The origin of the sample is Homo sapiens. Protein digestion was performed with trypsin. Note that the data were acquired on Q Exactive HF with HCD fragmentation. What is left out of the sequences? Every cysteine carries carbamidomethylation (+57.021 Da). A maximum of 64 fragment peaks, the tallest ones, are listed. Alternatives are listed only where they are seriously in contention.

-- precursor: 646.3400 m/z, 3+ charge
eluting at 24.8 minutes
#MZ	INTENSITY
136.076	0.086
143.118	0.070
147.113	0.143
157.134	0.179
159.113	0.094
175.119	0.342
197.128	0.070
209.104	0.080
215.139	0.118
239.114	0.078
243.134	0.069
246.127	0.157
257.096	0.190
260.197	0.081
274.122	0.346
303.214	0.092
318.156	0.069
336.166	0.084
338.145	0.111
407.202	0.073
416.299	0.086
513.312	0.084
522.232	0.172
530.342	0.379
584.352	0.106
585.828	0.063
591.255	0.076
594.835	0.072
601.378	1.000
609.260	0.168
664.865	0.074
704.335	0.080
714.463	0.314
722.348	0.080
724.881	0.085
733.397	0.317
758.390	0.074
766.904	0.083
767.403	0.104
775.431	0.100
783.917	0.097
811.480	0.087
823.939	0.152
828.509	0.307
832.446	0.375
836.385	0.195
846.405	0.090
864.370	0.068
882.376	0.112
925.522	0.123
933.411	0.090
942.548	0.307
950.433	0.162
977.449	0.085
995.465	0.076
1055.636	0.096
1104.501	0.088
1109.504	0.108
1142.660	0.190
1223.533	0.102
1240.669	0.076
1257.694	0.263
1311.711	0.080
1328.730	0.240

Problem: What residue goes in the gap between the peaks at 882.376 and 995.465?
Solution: The residue mass of leucine or isoleucine (L/I) is 113.084, which matches the gap of 113.089.

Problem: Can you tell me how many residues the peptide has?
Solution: Residues: 17.

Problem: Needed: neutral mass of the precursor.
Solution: 1935.998 Da, i.e. (m/z − 1.00728) × 3.

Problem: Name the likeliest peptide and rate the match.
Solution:
  LCPTHADSLNNLANIKR (near certain, 99%)

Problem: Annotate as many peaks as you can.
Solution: 175.119 y1; 209.104 int(HA); 239.114 int(TH); 246.127 a2; 274.122 b2; 303.214 y2; 318.156 int(PTH-H2O); 336.166 int(PTH); 407.202 int(PTHA); 416.299 y3; 513.312 y4-NH3; 522.232 int(PTHAD); 530.342 y4; 584.352 y5-NH3; 601.378 y5; 609.260 int(PTHADS); 664.865 y12²⁺; 704.335 b13²⁺; 714.463 y6; 724.881 y13-NH3²⁺; 733.397 y13²⁺; 783.917 y14²⁺; 811.480 y7-NH3; 823.939 y15-NH3²⁺; 828.509 y7; 832.446 y15²⁺; 864.370 b8-H2O; 882.376 b8; 925.522 y8-NH3; 942.548 y8; 977.449 b9-H2O; 995.465 b9; 1055.636 y9; 1109.504 b10; 1142.660 y10; 1240.669 y11-NH3; 1257.694 y11; 1311.711 y12-NH3; 1328.730 y12